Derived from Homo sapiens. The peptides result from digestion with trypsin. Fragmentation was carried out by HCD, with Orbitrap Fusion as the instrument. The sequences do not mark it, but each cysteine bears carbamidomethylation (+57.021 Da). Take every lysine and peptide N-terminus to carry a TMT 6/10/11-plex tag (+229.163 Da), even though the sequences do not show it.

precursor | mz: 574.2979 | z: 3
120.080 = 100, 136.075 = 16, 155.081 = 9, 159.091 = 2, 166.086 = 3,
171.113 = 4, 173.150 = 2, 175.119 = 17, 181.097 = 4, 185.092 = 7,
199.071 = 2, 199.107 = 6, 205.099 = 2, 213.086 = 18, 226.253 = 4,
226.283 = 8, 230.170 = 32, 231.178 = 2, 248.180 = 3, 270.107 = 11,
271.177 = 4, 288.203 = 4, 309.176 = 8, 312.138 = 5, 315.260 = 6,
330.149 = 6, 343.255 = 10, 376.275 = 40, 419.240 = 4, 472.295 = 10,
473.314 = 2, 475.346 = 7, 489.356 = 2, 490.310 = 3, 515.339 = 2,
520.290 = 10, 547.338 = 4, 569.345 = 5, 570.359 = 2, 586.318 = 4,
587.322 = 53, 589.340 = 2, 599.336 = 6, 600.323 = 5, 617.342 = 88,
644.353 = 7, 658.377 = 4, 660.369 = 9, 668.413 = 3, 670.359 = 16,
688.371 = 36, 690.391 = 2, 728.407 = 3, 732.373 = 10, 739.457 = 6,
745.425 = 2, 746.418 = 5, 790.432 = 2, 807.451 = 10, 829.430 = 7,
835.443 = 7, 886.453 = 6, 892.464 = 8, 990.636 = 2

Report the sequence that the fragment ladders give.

Precursor m/z 574.2979, charge 3+, neutral mass 1719.872 Da.

y fragments, read from the C-terminus, starting with one water and one proton (19.018):
y1 175.119: +156.101 = R
y2 288.203: +113.084 = L/I
y3 419.240: +131.037 = M
y4 520.290: +101.050 = T
y5 617.342: +97.052 = P
y6 732.373: +115.031 = D
y7 829.430: +97.057 = P
y8 886.453: +57.023 = G
Gap from the last y ion to MH+: 834.43 = residues not identified by this step

b series, read from the N-terminus, beginning at a proton (1.007):
b1 343.255: +342.248 = L/I with the terminal +229.16
b2 472.295: +129.040 = E
b3 587.322: +115.027 = D
b4 688.371: +101.049 = T
b5 835.443: +147.072 = F
b6 892.464: +57.021 = G

The spectrum matches LEDTFGPDPTMIR, whose calculated mass is 1719.870 Da. The steps do not tell L from I, so the letters chosen there are not shown by the ladders.

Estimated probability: 0.99
Interpreted peaks: F immonium 120.080, internal GP 155.081, internal PT-CO 171.113, y1 175.119, internal PT-H2O 181.097, internal PD-CO 185.092, internal PT 199.107, internal FG 205.099, internal PD 213.086, whole tag 230.170, internal GPD 270.107, y2-NH3 271.177, y2 288.203, y5++ 309.176, internal PTM-H2O 312.138, a1 315.260, internal PTM 330.149, b1 343.255, y3 419.240, b2 472.295, y4 520.290, b3 587.322, y5-H2O 599.336, y5-NH3 600.323, y5 617.342, b4-H2O 670.359, b4 688.371, y6 732.373, a5 807.451, y7 829.430, b5 835.443, y8 886.453, b6 892.464